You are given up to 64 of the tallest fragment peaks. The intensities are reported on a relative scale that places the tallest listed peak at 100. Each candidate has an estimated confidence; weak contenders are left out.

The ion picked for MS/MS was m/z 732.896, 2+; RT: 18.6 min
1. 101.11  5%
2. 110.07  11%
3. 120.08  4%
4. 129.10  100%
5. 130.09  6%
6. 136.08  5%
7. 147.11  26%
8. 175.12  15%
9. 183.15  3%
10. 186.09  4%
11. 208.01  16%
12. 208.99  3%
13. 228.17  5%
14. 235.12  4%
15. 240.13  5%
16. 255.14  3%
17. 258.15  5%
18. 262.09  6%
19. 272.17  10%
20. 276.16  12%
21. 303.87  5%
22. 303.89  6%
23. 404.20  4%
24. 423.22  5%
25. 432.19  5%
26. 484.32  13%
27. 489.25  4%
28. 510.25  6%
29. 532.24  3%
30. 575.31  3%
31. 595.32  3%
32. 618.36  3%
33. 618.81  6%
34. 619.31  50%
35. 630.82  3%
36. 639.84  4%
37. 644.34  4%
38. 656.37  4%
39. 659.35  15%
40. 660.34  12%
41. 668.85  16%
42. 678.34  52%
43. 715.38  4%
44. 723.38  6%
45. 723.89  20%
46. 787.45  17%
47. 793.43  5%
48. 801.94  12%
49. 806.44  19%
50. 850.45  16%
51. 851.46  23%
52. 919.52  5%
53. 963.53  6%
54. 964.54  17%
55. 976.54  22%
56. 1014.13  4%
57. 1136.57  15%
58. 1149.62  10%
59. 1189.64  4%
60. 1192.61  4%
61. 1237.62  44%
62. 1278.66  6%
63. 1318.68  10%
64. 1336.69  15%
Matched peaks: 147.11 y(1) +K, 276.16 y(2) +E, 423.22 y(3) +F, 510.25 y(4) +S, 678.34 y(6) +PA, 806.44 y(7) +K, 919.52 y(8) +I, 976.54 y(9) +G, 1136.57 y(10) +C[Carbamidomethyl], 1237.62 y(11) +T, 619.31 y(11)++, 1336.69 y(12) +V, 668.85 y(12)++, 228.17 b(2) +KV, 489.25 b(4) +TC[Carbamidomethyl], 659.35 b(6) +GI, 787.45 b(7) +K, 1189.64 b(11), 595.32 b(11)++, 1318.68 b(12) +E, 129.10 y(1)-H2O, 130.09 y(1)-NH3, 258.15 y(2)-H2O, 101.11 a(1), 723.89 precursor-H2O++, 262.09 int(TC[Carbamidomethyl]), 432.19 int(TC[Carbamidomethyl]GI), 532.24 int(PASFE), 120.08 imm. F
Peptide call: KVTC[Carbamidomethyl]GIKPASFEK (confident, 99%)
Mods: carbamidomethylation on C4; Calculated mass: 1463.7806 Da; Backbone bonds with an ion: 11 of 12; Protein's organism: Homo sapiens; Residues the ladder does not order: P8-A9

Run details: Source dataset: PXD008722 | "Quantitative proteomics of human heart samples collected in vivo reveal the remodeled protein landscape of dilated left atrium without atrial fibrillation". The origin of the sample is Homo sapiens. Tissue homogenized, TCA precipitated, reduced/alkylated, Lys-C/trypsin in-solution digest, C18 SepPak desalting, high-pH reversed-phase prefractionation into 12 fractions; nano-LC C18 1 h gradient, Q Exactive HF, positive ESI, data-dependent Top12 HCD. Recorded for this sample: material: right atrium biopsy; clinical group: mitral valve regurgitation; fraction: 2. The digesting enzyme was trypsin. How were the ions fragmented? By HCD.